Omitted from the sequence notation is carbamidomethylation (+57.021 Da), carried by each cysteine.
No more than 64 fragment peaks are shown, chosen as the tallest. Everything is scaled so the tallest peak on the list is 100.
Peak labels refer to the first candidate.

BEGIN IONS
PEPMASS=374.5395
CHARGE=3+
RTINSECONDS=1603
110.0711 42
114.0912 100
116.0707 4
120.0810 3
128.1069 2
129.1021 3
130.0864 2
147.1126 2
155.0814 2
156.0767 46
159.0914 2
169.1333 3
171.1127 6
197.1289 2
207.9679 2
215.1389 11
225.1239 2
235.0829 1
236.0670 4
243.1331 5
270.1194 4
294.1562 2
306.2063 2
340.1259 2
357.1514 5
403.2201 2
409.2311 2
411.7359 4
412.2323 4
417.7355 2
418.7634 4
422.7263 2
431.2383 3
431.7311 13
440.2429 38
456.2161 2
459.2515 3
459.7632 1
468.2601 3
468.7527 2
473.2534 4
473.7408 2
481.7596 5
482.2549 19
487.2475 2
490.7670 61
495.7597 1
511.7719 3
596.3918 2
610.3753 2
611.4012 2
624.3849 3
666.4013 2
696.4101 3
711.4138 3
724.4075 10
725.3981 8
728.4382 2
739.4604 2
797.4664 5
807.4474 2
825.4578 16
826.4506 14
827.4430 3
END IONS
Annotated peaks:
110.07	imm H
114.09	a1
155.08	internal GP
156.08	y1
215.14	a2
225.12	b2-H2O
243.13	b2
270.12	y2
340.13	y3-NH3
357.15	y3
403.22	y7-NH3++
411.74	y7++
412.23	internal TGPR
431.24	y8-H2O++
431.73	y8-NH3++
440.24	y8++
456.22	y4
481.76	y9-H2O++
482.25	y9-NH3++
490.77	y9++
725.40	y6
ID: (ac)-VTGPRLVSNH - confident
Mods: acetylation on the N-terminus
Chemical formula: C48H80N16O15
Calculated monoisotopic mass: 1120.5989 Da
Error: -2.0 ppm
Bond coverage: 8 of 9
Protein match: Filamin-A (FLNA, P21333)
Neutral mass: 1120.597 Da

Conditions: This one is from Homo sapiens. The peptide ions were fragmented by HCD.